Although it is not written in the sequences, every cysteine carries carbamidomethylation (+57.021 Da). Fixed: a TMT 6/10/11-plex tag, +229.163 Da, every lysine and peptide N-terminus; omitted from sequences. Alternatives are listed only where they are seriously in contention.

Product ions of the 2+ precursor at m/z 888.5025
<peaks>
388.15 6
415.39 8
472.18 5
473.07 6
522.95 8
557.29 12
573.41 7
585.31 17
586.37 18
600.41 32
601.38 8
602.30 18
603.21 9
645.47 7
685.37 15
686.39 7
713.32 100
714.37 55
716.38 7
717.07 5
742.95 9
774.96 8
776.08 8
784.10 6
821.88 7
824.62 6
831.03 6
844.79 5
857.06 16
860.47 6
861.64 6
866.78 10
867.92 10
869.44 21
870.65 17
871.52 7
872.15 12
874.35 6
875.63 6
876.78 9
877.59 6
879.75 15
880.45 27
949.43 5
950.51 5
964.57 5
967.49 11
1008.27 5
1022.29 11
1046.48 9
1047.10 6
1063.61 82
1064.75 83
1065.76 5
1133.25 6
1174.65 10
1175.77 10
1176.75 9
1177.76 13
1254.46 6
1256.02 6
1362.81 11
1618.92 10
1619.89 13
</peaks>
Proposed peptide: GQGLQPPGPDVVGVAR
ID confidence: probable, 90%
Elemental formula: C75[13C]4H131N22[15N]O23
Share of listed intensity explained: 44%
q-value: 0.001
Protein: Protein kinase domain-containing protein (PAPYR_11843, A0ABQ8U8F6)
Protein's organism: Paratrimastix pyriformis
Precursor neutral mass: 1774.990 Da
Annotation:
<peaks>
388.15 6 <?>
415.39 8 <b2>
472.18 5 <b3>
473.07 6 <?>
522.95 8 <?>
557.29 12 <a4>
573.41 7 <?>
585.31 17 <b4>
586.37 18 <?>
600.41 32 <y6>
601.38 8 <y6+i>
602.30 18 <?>
603.21 9 <?>
645.47 7 <?>
685.37 15 <a5>
686.39 7 <?>
713.32 100 <b5>
714.37 55 <b5+i>
716.38 7 <?>
717.07 5 <?>
742.95 9 <?>
774.96 8 <?>
776.08 8 <?>
784.10 6 <?>
821.88 7 <?>
824.62 6 <?>
831.03 6 <?>
844.79 5 <?>
857.06 16 <?>
860.47 6 <?>
861.64 6 <?>
866.78 10 <?>
867.92 10 <?>
869.44 21 <y9>
870.65 17 <?>
871.52 7 <?>
872.15 12 <?>
874.35 6 <?>
875.63 6 <?>
876.78 9 <?>
877.59 6 <?>
879.75 15 <prec-H2O^2>
880.45 27 <?>
949.43 5 <y10-NH3>
950.51 5 <?>
964.57 5 <b8>
967.49 11 <?>
1008.27 5 <?>
1022.29 11 <?>
1046.48 9 <y11-NH3>
1047.10 6 <?>
1063.61 82 <y11>
1064.75 83 <?>
1065.76 5 <?>
1133.25 6 <?>
1174.65 10 <y12-NH3>
1175.77 10 <?>
1176.75 9 <?>
1177.76 13 <?>
1254.46 6 <?>
1256.02 6 <?>
1362.81 11 <?>
1618.92 10 <?>
1619.89 13 <?>
</peaks>

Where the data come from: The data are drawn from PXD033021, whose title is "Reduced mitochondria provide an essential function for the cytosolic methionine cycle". Sample: Paratrimastix pyriformis. The sample: material: cells; tmt channels: differential centrifugation subcellular fractions (LOPIT). The protein sample was treated with trypsin for digestion. The measurements used Orbitrap Fusion as the mass spectrometer and CID for fragmentation. MS2 resolution: low (0.5 m/z tolerance).